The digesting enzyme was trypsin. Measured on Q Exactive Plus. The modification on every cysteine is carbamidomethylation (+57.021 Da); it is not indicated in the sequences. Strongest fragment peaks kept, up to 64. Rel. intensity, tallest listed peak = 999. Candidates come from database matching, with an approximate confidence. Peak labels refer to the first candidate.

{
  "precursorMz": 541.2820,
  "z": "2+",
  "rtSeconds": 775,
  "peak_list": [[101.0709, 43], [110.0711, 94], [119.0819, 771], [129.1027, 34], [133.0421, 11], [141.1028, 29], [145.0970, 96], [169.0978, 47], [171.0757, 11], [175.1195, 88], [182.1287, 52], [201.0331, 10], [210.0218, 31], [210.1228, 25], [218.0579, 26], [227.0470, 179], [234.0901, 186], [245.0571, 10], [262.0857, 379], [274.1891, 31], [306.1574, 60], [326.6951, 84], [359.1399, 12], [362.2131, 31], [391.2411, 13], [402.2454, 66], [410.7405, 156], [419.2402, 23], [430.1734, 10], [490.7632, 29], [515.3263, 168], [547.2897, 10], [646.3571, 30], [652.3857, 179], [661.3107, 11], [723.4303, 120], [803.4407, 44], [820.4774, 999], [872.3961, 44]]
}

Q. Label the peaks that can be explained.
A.
  101.07 immonium Q
  110.07 immonium H
  133.04 immonium C(cam)
  141.10 int. PA-CO
  169.10 int. PA
  175.12 y1
  234.09 a2
  262.09 b2
  274.19 y2
  306.16 int. PAH
  326.70 y5 2+
  359.14 b3
  362.21 y6 2+
  402.25 y3
  410.74 y7 2+
  419.24 int. PAHL
  430.17 b4
  490.76 y8 2+
  515.33 y4
  652.39 y5
  723.43 y6
  803.44 y7-NH3
  820.48 y7

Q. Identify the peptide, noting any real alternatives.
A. TCPAHLQVR, probability 99%

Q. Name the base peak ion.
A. It is y7 at m/z 820.4774: the last 7 residues (PAHLQVR), charge 1+.

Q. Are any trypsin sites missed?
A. Zero missed sites.